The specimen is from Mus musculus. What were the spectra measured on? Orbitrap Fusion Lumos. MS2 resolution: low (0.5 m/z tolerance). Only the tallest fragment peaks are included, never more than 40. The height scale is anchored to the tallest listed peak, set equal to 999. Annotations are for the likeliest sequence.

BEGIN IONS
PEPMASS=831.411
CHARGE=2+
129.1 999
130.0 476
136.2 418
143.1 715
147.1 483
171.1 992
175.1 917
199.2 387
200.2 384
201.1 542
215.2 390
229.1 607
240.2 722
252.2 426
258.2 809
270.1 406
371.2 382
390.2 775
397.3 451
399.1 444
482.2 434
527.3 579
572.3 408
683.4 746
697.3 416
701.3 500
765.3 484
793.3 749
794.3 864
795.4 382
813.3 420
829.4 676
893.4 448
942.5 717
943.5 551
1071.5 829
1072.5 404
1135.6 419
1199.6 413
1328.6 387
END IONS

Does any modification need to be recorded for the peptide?
Yes, this peptide carries oxidation on M10.

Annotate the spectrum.
ion	m/z
a2	143.1
b2	171.1
y1	175.1
b3-18	252.2
b3	270.1
a4	371.2
y3	390.2
b4	399.1
b5	527.3
y11(2+)	697.3
y6	765.3
y7	893.4
y9	1135.6

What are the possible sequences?
GIVEQEIQEM(ox)VSQR
Reliability: secure

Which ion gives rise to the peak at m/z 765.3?
The ion y6 gives the peak at m/z 765.3; it corresponds to the last 6 residues (EMVSQR), charge 1+.